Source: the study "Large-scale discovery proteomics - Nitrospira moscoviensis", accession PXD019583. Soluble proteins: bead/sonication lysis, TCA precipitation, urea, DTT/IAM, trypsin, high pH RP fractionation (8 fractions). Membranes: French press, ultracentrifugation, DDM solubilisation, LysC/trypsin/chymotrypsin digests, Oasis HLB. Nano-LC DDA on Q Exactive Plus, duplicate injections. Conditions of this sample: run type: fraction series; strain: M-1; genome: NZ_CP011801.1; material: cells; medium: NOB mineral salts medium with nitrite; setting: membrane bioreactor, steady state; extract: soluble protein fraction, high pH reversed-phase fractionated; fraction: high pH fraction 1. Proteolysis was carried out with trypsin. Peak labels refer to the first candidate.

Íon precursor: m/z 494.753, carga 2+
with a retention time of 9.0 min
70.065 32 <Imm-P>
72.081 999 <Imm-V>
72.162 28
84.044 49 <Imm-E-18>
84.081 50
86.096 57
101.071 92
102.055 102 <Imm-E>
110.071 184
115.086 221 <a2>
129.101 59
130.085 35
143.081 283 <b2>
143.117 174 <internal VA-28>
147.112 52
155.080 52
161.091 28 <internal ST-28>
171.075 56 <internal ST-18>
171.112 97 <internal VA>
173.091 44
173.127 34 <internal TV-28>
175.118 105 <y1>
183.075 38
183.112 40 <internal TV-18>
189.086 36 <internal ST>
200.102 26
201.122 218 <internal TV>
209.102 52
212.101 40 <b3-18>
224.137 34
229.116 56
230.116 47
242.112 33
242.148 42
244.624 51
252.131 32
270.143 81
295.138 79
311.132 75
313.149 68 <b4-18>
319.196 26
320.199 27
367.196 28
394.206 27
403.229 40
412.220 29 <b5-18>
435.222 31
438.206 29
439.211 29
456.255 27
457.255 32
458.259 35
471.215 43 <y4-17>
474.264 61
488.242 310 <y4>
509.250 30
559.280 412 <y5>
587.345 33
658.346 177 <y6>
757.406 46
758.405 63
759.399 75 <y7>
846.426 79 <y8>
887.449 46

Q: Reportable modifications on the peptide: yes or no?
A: Negative.

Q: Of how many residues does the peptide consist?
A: Residues: 10.

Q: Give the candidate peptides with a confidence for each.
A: AASTVAPSER 99%

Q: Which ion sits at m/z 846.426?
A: Assignment for m/z 846.426: y8, i.e. the last 8 residues (STVAPSER), charge 1+.

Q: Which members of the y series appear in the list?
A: y1, y4, y5, y6, y7 and y8.

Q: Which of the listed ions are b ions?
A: b2.